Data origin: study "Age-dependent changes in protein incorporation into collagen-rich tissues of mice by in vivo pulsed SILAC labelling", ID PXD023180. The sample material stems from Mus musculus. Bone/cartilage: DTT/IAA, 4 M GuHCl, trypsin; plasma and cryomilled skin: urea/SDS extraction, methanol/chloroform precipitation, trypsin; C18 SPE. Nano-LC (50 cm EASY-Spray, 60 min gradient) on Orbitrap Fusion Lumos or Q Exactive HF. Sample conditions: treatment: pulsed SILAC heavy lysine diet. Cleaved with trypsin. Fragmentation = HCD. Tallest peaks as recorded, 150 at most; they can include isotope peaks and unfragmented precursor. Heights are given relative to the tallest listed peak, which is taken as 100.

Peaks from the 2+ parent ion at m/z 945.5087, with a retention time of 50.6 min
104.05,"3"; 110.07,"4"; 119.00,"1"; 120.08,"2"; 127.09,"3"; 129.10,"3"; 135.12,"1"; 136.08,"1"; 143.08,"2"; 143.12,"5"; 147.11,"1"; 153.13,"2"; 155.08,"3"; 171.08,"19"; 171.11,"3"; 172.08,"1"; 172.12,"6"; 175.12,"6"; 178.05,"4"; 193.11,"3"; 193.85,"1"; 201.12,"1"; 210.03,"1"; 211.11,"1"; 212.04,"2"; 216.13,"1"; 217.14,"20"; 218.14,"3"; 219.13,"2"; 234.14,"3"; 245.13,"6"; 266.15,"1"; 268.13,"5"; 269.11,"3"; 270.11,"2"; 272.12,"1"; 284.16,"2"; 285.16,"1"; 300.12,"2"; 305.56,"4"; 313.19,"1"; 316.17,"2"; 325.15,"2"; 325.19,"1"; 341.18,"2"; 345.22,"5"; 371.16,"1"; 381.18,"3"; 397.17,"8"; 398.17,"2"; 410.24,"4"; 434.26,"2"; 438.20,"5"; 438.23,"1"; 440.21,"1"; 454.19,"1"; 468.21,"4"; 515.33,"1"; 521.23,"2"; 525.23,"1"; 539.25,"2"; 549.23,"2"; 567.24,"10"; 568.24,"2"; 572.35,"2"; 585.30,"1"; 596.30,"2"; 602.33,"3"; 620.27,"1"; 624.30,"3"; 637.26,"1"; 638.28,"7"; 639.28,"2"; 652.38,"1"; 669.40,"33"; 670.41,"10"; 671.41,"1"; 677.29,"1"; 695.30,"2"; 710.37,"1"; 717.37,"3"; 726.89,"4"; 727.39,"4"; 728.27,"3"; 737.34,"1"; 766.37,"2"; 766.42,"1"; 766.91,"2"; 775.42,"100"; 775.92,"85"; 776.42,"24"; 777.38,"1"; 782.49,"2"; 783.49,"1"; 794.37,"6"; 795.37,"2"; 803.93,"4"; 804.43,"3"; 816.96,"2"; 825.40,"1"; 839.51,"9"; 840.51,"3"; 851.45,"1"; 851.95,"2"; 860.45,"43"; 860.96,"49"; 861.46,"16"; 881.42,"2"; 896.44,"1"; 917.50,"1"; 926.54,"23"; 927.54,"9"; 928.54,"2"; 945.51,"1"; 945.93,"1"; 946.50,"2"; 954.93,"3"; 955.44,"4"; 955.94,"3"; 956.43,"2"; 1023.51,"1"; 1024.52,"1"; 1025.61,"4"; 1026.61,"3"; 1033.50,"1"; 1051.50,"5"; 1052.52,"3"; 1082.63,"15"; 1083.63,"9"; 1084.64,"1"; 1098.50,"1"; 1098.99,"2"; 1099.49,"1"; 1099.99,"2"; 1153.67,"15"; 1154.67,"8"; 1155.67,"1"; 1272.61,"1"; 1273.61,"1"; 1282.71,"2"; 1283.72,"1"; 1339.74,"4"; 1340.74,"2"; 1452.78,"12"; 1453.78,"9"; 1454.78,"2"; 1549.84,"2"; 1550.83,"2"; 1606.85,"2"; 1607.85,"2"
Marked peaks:
127.09,int GP-CO
143.08,int P(ox)G-CO
143.12,a2
155.08,int GP
171.08,int P(ox)G
171.11,b2
172.08,int P(ox)G 13C
175.12,y1
211.11,int PP(ox)
266.15,b3-H2O
268.13,int P(ox)GP
284.16,b3
285.16,int GGIG
300.12,int P(ox)GE
313.19,a4
325.15,int GPP(ox)G
325.19,int GLPG
341.18,b4
345.22,y3
371.16,int P(ox)GEA
381.18,int P(ox)GPP(ox)
397.17,int PP(ox)GE
398.17,int PP(ox)GE 13C
410.24,a5
438.20,int P(ox)GPP(ox)G
438.23,b5
468.21,int PP(ox)GEA
515.33,y5
525.23,int PP(ox)GEAG
567.24,int P(ox)GPP(ox)GE
568.24,int P(ox)GPP(ox)GE 13C
572.35,y6
652.38,y7-NH3
669.40,y7
670.41,y7 13C
671.41,y7 13C2
726.89,y16(2+)
727.39,y16(2+) 13C
737.34,b8
766.42,y17-H2O(2+)
766.91,y17-H2O(2+) 13C
775.42,y17(2+)
775.92,y17(2+) 13C
776.42,y17(2+) 13C2
782.49,y8
783.49,y8 13C
803.93,y18(2+)
804.43,y18(2+) 13C
839.51,y9
840.51,y9 13C
851.45,y19-H2O(2+)
851.95,y19-H2O(2+) 13C
860.45,y19(2+)
860.96,y19(2+) 13C
861.46,y19(2+) 13C2
926.54,y10
927.54,y10 13C
928.54,y10 13C2
945.51,precursor(2+)
1023.51,a12
1024.52,a12 13C
1025.61,y11
1026.61,y11 13C
1033.50,b12-H2O
1051.50,b12
1052.52,b12 13C
1082.63,y12
1083.63,y12 13C
1084.64,y12 13C2
1153.67,y13
1154.67,y13 13C
1155.67,y13 13C2
1282.71,y14
1283.72,y14 13C
1339.74,y15
1340.74,y15 13C
1452.78,y16
1453.78,y16 13C
1454.78,y16 13C2
1549.84,y17
1550.83,y17 13C
1606.85,y18
1607.85,y18 13C
Call: GLP(ox)GPP(ox)GEAGVSGLPGGIGLR 90%
Elemental formula: C82H136N24O27; Monoisotopic mass: 1889.0007 Da; Bond coverage: 17 of 20; Species: Mus musculus; Observed mass: 1889.003 Da